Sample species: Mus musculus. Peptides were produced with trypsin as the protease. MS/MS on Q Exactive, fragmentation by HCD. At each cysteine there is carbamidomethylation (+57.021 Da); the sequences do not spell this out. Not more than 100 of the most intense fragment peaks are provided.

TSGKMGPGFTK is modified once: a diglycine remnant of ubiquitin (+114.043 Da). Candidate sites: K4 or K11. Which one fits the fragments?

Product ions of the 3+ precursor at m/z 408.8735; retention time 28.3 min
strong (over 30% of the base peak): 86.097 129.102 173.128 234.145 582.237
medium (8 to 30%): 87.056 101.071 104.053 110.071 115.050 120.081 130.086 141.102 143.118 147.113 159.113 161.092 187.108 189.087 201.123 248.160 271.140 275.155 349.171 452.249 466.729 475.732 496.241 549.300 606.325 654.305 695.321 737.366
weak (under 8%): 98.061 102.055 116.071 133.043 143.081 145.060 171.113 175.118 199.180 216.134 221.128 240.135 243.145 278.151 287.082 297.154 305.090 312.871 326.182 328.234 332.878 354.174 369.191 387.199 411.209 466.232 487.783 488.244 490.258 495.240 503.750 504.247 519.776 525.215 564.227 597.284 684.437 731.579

Localization to K4 is in line with y(1) at 147.113, y(6) at 606.325 and y(7) at 737.366; localization to K11 is not. Site = K4; peptide = TSGK[GG]MGPGFTK.

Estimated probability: 99%
Ion assignments: 104.053 = imm. M | 116.071 = y(2)-NH3(2+) | 120.081 = imm. F | 129.102 = y(1)-H2O | 130.086 = y(1)-NH3 | 147.113 = y(1) | 161.092 = a(2) | 189.087 = b(2) | 248.160 = y(2) | 275.155 = y(5)(2+) | 369.191 = y(7)(2+) | 387.199 = internal SGK[GG] | 452.249 = y(4) | 488.244 = b(4) | 490.258 = y(8)(2+) | 549.300 = y(5) | 606.325 = y(6) | 737.366 = y(7)